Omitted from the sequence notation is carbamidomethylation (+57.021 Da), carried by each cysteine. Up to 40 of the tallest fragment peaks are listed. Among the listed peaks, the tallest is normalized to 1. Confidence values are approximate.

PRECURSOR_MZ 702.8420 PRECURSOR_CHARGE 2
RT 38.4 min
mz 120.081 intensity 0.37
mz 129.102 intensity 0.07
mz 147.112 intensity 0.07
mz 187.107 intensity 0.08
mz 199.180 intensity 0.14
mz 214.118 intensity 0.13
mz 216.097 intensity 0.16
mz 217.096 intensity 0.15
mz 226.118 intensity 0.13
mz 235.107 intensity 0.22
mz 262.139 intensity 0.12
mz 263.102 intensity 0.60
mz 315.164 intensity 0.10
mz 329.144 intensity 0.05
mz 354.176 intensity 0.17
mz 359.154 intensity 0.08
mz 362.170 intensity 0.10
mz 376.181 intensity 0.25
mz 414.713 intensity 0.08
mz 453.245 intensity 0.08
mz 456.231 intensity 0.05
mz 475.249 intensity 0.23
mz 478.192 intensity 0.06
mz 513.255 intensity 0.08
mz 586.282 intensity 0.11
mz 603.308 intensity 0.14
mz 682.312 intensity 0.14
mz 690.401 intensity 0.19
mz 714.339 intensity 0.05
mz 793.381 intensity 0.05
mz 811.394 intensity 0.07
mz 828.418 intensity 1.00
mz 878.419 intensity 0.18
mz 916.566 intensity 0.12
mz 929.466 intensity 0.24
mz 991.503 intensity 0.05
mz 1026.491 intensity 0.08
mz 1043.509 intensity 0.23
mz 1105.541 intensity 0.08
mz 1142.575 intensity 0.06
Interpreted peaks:
147.11 → y1 +K
262.14 → y2 +D
376.18 → y3 +N
475.25 → y4 +V
603.31 → y5 +Q
828.42 → y7 +PQ
414.71 → y7^2+
929.47 → y8 +T
1043.51 → y9 +N
1142.58 → y10 +V
263.10 → b2 +FD
362.17 → b3 +V
129.10 → y1-H2O
359.15 → y3-NH3
586.28 → y5-NH3
714.34 → y6-NH3
811.39 → y7-NH3
456.23 → y8-H2O^2+
513.26 → y9-H2O^2+
235.11 → a2
214.12 → internal-VN
216.10 → internal-NT
226.12 → internal-PQ
315.16 → internal-VNT
329.14 → internal-DVN
354.18 → internal-PQQ
453.25 → internal-PQQV
682.31 → internal-PQQVND
120.08 → immonium F
Ranking:
1. FDVNTPQQVNDK	very high, 99%
Elemental formula: C60H93N17O22
Monoisotopic mass: 1403.6681 Da
Precursor error: +1.0 ppm
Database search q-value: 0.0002
From protein: Uncharacterized endoplasmic reticulum membrane protein YJR015W (YJR015W, P47090)
Precursor neutral mass: 1403.669 Da

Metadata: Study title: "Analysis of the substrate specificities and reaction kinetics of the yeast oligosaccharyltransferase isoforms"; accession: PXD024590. Species: Saccharomyces cerevisiae. Conditions of this sample: strain: BY4742 derivative; material: purified oligosaccharyltransferase complex; genotype: OST3 complex only (ost6 deletion, OST3 overexpression, OST4-1D4 tag); extract: tryptic peptides, EndoH deglycosylated. The proteins were cleaved with trypsin. Which instrument and fragmentation? Q Exactive and HCD.